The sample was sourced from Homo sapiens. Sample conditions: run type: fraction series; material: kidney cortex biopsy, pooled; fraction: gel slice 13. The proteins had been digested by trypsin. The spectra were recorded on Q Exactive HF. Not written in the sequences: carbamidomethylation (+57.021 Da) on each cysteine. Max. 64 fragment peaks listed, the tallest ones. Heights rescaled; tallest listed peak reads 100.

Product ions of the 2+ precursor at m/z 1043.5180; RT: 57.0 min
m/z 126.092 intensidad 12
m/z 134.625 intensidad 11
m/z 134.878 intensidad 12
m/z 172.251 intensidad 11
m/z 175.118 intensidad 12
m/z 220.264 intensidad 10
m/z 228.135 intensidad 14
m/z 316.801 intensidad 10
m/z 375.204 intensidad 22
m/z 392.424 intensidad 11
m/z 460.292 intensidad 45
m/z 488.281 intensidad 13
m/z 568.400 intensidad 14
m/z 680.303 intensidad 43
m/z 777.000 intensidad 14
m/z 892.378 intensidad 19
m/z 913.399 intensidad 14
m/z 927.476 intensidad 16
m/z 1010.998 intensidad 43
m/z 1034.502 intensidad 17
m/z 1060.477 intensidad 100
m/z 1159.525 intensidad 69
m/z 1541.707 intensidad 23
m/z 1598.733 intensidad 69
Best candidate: (ac)-KGFIGPGIDVPAPDMSTGER
Probability correct: 0.35
Assigned peaks: 1060.48: y10 | 1598.73: y16 | 1159.53: y11 | 460.29: a4 | 680.30: y6 | 1541.71: y15 | 375.20: b3 | 892.38: y8 | 1034.50: p-H2O^2 | 927.48: b9 | 228.14: b2 | 488.28: b4 | 175.12: y1